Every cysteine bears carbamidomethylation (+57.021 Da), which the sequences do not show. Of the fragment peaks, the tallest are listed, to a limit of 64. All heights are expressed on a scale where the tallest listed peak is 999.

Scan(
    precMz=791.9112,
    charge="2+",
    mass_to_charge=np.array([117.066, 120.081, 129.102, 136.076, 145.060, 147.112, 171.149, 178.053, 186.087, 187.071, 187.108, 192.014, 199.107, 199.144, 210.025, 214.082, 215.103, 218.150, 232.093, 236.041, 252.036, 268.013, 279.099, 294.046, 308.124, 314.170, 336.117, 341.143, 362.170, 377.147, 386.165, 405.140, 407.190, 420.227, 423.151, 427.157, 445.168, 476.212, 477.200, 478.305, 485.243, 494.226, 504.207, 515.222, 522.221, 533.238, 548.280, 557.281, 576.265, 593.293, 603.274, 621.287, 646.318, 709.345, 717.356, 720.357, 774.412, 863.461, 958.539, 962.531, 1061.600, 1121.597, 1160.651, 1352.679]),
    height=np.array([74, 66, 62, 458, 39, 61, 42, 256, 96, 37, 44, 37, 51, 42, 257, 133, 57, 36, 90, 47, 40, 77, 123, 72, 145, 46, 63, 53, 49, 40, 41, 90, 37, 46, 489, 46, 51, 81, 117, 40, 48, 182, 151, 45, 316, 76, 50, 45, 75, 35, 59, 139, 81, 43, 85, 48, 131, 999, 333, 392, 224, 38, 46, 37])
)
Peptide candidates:
  SGYDVVVPSNSFLAK (secure)
PTMs: none | Formula: C72H111N17O23 | Calculated mass: 1581.8039 Da | Mass error: +2.5 ppm | Share of listed intensity explained: 64% | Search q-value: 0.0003 | Order not fixed by the main ion series: S1-G2, P8-S11, F12-L13
Peak labels: 147.112 -> y1 +K; 218.150 -> y2 +A; 478.305 -> y4 +FL; 863.461 -> y8; 962.531 -> y9 +V; 1061.600 -> y10 +V; 145.060 -> b2 +SG; 308.124 -> b3 +Y; 423.151 -> b4 +D; 522.221 -> b5 +V; 621.287 -> b6 +V; 720.357 -> b7 +V; 129.102 -> y1-H2O; 405.140 -> b4-H2O; 504.207 -> b5-H2O; 603.274 -> b6-H2O; 117.066 -> a2; 494.226 -> a5; 593.293 -> a6; 171.149 -> int. VV-CO; 187.108 -> int. DV-CO; 199.144 -> int. VV; 215.103 -> int. DV; 279.099 -> int. YD; 314.170 -> int. DVV; 336.117 -> int. GYD; 386.165 -> int. PSNS; 533.238 -> int. PSNSF; 646.318 -> int. PSNSFL; 120.081 -> imm(F); 136.076 -> imm(Y)

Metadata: The proteins were cleaved with trypsin. Instrument = Orbitrap Fusion. Charge deconvolution was applied to those fragments whose charge was readable.